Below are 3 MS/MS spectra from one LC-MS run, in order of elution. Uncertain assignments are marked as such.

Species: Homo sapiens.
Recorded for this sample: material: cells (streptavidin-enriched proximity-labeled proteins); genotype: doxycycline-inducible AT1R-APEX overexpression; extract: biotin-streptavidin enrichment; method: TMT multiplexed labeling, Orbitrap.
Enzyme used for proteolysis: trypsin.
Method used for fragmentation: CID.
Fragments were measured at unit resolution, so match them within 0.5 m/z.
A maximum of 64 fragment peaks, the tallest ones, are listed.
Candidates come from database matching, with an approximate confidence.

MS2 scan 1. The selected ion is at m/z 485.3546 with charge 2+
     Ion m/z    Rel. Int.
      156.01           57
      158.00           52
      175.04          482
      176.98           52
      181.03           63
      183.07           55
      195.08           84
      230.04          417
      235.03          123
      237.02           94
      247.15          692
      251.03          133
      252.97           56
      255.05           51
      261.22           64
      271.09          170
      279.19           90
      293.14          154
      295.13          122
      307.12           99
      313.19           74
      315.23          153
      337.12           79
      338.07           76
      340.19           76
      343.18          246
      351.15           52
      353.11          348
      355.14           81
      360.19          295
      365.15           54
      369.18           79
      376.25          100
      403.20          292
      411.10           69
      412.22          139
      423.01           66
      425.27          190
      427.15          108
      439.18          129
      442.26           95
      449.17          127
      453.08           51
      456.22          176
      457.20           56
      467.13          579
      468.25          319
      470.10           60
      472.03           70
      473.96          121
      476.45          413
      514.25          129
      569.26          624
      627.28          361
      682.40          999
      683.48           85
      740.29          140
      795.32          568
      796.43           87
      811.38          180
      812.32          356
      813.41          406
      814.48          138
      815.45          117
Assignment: not identified

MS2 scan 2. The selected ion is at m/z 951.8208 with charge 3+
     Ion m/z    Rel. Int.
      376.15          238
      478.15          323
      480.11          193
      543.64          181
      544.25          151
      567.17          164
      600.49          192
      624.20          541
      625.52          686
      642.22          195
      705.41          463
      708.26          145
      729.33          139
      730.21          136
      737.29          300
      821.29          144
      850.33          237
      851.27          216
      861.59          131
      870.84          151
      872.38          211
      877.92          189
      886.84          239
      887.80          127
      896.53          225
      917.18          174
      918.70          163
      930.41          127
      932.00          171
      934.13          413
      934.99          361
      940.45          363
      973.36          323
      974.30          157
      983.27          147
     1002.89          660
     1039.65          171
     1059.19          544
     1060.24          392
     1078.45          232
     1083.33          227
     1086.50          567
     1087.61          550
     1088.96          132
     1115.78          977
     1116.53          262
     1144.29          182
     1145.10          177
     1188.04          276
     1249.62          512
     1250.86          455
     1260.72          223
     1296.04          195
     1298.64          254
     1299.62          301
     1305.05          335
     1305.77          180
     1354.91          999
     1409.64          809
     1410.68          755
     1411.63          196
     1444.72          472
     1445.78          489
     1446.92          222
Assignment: unknown

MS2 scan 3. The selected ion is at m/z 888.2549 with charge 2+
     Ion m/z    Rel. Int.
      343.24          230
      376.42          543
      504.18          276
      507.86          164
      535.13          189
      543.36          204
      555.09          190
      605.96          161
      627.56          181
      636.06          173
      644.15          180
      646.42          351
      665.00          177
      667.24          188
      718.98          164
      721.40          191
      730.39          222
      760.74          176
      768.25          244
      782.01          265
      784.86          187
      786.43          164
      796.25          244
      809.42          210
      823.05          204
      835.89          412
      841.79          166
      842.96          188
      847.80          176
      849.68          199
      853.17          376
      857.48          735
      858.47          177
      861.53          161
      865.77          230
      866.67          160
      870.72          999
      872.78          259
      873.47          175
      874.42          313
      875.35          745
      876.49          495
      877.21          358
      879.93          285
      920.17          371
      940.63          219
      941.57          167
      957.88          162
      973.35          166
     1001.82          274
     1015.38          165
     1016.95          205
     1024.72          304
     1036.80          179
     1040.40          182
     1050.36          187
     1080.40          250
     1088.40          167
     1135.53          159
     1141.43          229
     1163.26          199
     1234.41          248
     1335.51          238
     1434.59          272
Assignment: unknown